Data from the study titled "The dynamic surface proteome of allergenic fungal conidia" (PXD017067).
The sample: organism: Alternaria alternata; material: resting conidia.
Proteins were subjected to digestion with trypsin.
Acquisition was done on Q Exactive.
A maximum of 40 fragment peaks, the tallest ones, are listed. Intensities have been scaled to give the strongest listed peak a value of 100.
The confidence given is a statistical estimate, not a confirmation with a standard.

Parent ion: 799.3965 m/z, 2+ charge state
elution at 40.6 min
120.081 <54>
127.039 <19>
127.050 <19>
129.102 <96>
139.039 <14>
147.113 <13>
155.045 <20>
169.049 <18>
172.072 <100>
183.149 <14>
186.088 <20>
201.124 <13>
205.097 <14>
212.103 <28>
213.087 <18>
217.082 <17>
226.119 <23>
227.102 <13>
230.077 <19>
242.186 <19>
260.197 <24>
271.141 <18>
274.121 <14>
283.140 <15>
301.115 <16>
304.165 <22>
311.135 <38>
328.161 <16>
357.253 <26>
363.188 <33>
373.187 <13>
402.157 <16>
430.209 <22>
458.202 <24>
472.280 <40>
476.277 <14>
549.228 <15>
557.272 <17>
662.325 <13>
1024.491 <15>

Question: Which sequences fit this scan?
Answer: GNVGFVFTNADLKDT
How sure: near certain

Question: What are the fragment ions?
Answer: 363.19 y3; 476.28 y4; 662.33 y6; 1024.49 y9; 172.07 b2; 271.14 b3; 328.16 b4; 217.08 y2-H2O; 430.21 y8-H2O 2+; 155.05 b2-NH3; 311.14 b4-NH3; 458.20 b5-NH3; 557.27 b6-NH3; 186.09 internal NA; 205.10 internal GF; 242.19 internal LK; 301.12 internal NAD; 304.17 internal VGF; 120.08 imm F

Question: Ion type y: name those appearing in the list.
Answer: y3, y4, y6 and y9.

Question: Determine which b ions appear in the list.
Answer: b2, b3 and b4.